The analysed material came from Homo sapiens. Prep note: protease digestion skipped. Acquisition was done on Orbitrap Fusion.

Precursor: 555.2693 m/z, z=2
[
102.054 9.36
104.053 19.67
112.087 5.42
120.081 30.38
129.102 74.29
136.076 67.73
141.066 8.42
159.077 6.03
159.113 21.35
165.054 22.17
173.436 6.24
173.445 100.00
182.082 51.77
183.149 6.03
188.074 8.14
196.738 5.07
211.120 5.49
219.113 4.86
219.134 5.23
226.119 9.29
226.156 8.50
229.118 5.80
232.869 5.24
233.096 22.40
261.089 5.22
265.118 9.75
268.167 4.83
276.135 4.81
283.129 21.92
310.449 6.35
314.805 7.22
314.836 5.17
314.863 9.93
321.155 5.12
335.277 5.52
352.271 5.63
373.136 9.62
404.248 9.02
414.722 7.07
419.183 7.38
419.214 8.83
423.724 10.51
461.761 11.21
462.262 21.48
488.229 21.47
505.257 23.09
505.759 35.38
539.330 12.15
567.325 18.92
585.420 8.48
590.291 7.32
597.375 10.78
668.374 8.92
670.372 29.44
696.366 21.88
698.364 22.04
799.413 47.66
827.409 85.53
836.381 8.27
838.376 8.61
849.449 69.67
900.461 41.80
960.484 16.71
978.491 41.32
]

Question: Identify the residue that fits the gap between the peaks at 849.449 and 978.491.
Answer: The interval measures 129.042 and matches glutamate (E), residue mass 129.043.

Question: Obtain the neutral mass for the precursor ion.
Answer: Using (m/z − 1.00728) × 2, the mass is 1108.524 Da.

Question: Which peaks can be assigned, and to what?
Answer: 102.054 = immonium E; 104.053 = immonium M; 112.087 = immonium R-17; 136.076 = immonium Y; 182.082 = y1; 233.096 = a2; 261.089 = b2; 265.118 = y2-18; 283.129 = y2; 488.229 = b4; 670.372 = a6; 698.364 = b6; 799.413 = a7; 827.409 = b7; 849.449 = y7; 960.484 = y8-18; 978.491 = y8

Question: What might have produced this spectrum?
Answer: MEARPIETY
Match confidence: 99%
Other possibilities: nothing close

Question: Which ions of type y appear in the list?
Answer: y1, y2, y7 and y8.

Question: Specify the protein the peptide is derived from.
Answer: Serine/threonine-protein phosphatase 2A 55 kDa regulatory subunit B gamma isoform (PPP2R2C, Q9Y2T4), residues 311 to 319.

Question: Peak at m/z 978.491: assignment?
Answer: The peak at m/z 978.491 comes from y8, that is, the last 8 residues (EARPIETY), charge 1+.

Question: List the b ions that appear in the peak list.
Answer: b2, b4, b6 and b7.